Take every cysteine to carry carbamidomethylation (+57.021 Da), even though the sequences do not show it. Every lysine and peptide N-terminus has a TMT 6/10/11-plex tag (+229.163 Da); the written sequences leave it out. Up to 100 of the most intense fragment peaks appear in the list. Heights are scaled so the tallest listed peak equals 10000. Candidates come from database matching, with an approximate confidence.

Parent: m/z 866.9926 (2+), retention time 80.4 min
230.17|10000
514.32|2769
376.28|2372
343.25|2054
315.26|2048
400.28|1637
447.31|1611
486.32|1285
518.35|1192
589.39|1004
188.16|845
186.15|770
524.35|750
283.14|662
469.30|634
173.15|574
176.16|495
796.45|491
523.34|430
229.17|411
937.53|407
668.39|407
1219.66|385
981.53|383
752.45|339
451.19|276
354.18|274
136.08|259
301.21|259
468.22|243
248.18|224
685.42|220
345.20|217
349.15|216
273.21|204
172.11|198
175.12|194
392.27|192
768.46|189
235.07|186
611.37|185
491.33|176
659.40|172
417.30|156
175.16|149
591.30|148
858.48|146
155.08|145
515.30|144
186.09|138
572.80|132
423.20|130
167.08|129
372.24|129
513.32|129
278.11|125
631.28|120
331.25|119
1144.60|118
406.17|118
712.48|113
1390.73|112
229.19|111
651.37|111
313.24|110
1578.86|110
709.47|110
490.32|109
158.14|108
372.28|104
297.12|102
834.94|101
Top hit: IGNPGQANYAAAK - 99%
Mods: only the fixed ones | Monoisotopic mass: 1731.9674 Da | Mass error: +1.9 ppm | Explained intensity: 76% | Species: Emiliania huxleyi | Measured neutral mass: 1731.971 Da
Fragment ions:
immonium Y: 136.08
internal PG: 155.08
internal GQ: 186.09
intact tag: 230.17
internal NY: 278.11
internal PGQ: 283.14
a1: 315.26
b1: 343.25
internal ANY: 349.15
internal PGQA: 354.18
a2: 372.28
y1: 376.28
b2: 400.28
y2: 447.31
internal PGQAN: 468.22
a3: 486.32
b3: 514.32
y3: 518.35
y4: 589.39
b4: 611.37
internal PGQANY: 631.28
b5-NH3: 651.37
b5: 668.39
y5: 752.45
a6: 768.46
b6: 796.45
prec-NH3++: 858.48
y7: 937.53
b8: 981.53
b9: 1144.60
y10: 1219.66
y12: 1390.73

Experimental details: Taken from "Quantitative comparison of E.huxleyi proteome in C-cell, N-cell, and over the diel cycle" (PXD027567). This one is from Emiliania huxleyi. The digesting enzyme was trypsin. Spectra from Q Exactive HF, fragmentation method HCD.